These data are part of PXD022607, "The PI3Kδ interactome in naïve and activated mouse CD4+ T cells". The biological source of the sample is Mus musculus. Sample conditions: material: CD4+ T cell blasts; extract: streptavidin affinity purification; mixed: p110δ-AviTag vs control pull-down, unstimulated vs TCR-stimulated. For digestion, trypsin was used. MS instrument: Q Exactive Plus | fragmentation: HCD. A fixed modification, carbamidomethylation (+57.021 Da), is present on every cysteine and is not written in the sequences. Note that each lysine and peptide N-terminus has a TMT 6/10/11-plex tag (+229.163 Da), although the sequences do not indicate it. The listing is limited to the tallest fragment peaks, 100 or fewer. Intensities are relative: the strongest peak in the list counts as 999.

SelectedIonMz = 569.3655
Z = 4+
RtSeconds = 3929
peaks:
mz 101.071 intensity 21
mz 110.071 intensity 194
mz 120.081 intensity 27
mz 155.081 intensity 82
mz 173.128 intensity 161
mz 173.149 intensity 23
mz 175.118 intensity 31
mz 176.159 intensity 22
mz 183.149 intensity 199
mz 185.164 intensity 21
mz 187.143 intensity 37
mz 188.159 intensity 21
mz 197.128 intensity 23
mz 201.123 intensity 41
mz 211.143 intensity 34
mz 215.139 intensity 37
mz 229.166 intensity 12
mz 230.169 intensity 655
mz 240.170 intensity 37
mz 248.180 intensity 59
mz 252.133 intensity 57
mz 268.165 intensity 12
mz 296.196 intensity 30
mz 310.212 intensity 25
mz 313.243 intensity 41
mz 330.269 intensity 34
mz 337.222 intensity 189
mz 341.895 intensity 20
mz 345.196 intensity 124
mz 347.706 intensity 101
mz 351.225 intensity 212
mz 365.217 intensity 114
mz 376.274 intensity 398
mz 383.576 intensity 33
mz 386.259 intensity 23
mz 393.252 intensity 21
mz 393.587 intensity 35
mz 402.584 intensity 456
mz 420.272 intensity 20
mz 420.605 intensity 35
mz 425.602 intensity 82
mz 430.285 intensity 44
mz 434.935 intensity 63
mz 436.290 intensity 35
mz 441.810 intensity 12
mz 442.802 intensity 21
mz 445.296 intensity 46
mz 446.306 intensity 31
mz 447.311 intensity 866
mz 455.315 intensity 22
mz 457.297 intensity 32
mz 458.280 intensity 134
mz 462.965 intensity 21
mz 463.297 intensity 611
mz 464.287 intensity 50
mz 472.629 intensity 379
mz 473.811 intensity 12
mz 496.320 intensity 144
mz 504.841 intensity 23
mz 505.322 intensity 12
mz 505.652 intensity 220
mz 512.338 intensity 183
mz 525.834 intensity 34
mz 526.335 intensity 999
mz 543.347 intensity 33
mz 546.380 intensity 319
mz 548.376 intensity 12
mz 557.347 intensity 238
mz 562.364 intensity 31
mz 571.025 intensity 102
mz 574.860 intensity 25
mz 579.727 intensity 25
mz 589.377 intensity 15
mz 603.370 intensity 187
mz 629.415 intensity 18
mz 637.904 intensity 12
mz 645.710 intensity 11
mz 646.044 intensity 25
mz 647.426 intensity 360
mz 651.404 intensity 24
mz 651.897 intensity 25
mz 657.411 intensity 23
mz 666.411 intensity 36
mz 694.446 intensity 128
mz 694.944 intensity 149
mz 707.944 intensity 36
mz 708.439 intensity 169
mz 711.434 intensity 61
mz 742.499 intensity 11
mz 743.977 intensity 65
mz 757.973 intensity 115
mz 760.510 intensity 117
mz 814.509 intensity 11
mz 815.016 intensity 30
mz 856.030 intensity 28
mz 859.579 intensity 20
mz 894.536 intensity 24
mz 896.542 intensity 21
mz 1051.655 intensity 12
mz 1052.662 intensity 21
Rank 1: DIVHKPGPIVLTVAK
Match confidence: confident
Formula: C98[13C]12H187N22[15N]3O25
Calculated monoisotopic mass: 2273.4444 Da
Precursor error: -5.0 ppm
Bond coverage: 14 of 14
Protein's organism: Mus musculus
Residues whose order the peaks leave open: none
Peak labels:
376.274 y1
447.311 y2
546.380 y3
647.426 y4
760.510 y5
859.579 y6
345.196 b1
458.280 b2
557.347 b3
347.706 b4²⁺
1051.655 b5
526.335 b5²⁺
351.225 b5³⁺
574.860 b6²⁺
383.576 b6³⁺
603.370 b7²⁺
402.584 b7³⁺
651.897 b8²⁺
434.935 b8³⁺
708.439 b9²⁺
472.629 b9³⁺
757.973 b10²⁺
505.652 b10³⁺
814.509 b11²⁺
543.347 b11³⁺
629.415 y4-H2O
742.499 y5-H2O
856.030 b12-H2O²⁺
430.285 a2
155.081 PG internal
173.128 TV-CO internal
183.149 PI-CO internal
187.143 LT-CO internal
197.128 LT-H2O internal
201.123 TV internal
211.143 PI internal
215.139 LT internal
252.133 PGP internal
268.165 GPI internal
310.212 PIV internal
365.217 PGPI internal
455.315 KP internal
464.287 PGPIV internal
512.338 KPG internal
110.071 immonium H
230.169 tag ion